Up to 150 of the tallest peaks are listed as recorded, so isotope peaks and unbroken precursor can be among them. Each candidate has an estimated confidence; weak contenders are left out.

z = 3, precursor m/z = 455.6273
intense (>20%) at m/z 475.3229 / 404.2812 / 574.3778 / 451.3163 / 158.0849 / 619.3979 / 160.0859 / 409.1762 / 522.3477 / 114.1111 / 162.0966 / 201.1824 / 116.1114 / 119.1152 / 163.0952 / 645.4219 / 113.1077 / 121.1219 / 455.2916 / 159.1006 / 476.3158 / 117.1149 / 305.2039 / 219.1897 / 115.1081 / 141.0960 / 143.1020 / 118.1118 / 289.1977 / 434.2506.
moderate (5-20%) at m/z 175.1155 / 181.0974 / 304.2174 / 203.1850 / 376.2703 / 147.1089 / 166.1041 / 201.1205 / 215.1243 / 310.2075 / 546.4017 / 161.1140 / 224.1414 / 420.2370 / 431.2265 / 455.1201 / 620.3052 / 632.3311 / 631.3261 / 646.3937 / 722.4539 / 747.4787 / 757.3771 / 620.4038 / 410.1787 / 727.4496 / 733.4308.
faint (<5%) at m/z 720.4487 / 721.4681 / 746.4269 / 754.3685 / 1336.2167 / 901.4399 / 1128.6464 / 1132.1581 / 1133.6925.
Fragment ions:
475.3229,b2
404.2812,b1
574.3778,b3
451.3163,y1
619.3979,y3
522.3477,y2
114.1111,reporter ion
116.1114,reporter ion
119.1152,reporter ion
645.4219,b4
113.1077,reporter ion
121.1219,reporter ion
117.1149,reporter ion
115.1081,reporter ion
118.1118,reporter ion
310.2075,y3^2+
546.4017,a3
620.4038,y3 isotope
720.4487,y4
Assignment: [+304.2054]-VAVATPAK[+304.2054]
Confidence in the match: 99%
Not ruled out: none close
Modified residues: an iTRAQ 8-plex tag on the N-terminus and an iTRAQ 8-plex tag on K8
Calculated mass: 1363.8649 Da
Precursor error: -3.5 ppm
Explained intensity: 50%
Cleavages seen: 7 of 7
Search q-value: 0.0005
Protein match: Nucleolin (NCL, P19338)
Protein positions: 72-79
Precursor neutral mass: 1363.860 Da

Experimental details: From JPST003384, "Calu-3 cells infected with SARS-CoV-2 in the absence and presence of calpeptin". Source organism: Homo sapiens. Experimental condition: strain: Calu-3; material: cells. Digest: trypsin. Analysis was carried out on TripleTOF 5600.